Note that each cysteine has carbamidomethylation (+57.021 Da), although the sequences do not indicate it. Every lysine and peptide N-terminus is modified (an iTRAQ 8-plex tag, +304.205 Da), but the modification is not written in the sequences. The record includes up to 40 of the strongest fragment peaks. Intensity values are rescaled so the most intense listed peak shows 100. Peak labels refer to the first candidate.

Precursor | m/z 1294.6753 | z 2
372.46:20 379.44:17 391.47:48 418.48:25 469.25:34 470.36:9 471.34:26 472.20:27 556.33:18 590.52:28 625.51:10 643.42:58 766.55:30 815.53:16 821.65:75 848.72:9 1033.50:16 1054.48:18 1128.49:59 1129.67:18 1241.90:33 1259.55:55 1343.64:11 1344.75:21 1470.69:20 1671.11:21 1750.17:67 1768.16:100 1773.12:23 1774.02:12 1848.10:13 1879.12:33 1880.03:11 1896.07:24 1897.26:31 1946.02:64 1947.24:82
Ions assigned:
- y5, 643.42
- y7 +GD, 815.53
- y15, 1671.11
- y16 +P, 1768.16
- y17 +Q, 1896.07
- b1 +L, 418.48
- b4 +CDQ, 821.65
- b7 +PPL, 1128.49
- b15, 1946.02
- y5-H2O, 625.51
- y12-H2O, 1343.64
- y12-NH3, 1344.75
- y17-NH3, 1879.12
- b7 isotope, 1129.67
- y17-NH3 isotope, 1880.03
- y17 isotope, 1897.26
Likeliest peptide: LCDQPPLVQAIFSGDPEEIR [90%]
Mods: only the fixed ones; Elemental formula: C107[13C]7H182N29[15N]O36S; Intensity explained: 49%; Backbone bonds with an ion: 7 of 19; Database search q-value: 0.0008; Precursor neutral mass: 2587.336 Da; Order not shown by the fragments: C2-D3, P6-L7, V8-S13, G14-D15, P16-R20

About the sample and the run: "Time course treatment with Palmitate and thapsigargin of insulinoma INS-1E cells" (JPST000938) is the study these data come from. Sample: Rattus rattus. Conditions of this sample: material: INS-1E insulinoma cells; strain: INS-1E. Protease used: trypsin. The mass spectrometer used was LTQ Orbitrap Velos, with CID as the fragmentation method. Expect fragment mass errors of up to 0.5 m/z.